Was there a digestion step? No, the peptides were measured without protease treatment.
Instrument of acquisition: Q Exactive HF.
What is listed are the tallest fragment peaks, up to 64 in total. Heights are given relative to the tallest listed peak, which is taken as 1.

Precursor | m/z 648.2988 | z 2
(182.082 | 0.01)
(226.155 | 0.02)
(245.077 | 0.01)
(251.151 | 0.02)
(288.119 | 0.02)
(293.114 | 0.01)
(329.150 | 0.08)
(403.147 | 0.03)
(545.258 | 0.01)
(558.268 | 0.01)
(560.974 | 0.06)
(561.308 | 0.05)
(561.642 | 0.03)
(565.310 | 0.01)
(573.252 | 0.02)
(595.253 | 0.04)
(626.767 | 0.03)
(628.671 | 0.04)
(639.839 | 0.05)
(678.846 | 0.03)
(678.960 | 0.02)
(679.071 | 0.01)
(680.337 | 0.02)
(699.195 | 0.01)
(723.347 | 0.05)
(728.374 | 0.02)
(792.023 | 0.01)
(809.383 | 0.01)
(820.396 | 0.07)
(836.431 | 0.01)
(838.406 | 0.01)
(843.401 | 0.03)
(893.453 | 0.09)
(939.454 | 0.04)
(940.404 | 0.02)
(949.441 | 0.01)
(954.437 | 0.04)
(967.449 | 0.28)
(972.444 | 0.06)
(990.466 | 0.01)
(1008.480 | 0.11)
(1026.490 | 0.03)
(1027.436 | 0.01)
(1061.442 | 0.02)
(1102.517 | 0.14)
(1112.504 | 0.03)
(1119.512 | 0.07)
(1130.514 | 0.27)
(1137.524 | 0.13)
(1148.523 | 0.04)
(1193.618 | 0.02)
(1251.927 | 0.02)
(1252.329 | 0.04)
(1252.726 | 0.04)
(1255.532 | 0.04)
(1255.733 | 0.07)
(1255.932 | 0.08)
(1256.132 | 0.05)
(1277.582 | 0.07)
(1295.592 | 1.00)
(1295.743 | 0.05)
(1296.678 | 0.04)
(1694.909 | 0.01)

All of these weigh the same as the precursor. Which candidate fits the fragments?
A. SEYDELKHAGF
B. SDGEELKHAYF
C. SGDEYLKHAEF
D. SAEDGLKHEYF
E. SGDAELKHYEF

SAEDGLKHEYF, option D. Ion matches (b and y): 1 for A, 3 for B, 1 for C, 13 for D and 6 for E.

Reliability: very strong, 99%
Peak assignments: 288.119 -> b(3) | 329.150 -> y(2) | 403.147 -> b(4) | 545.258 -> a(6) | 558.268 -> int KHEY | 573.252 -> b(6) | 595.253 -> y(4) | 723.347 -> y(5) | 820.396 -> b(8)-H2O | 836.431 -> y(6) | 838.406 -> b(8) | 893.453 -> y(7) | 939.454 -> a(9) | 949.441 -> b(9)-H2O | 967.449 -> b(9) | 990.466 -> y(8)-H2O | 1008.480 -> y(8) | 1102.517 -> a(10) | 1112.504 -> b(10)-H2O | 1119.512 -> y(9)-H2O | 1130.514 -> b(10) | 1137.524 -> y(9) | 1295.592 -> precursor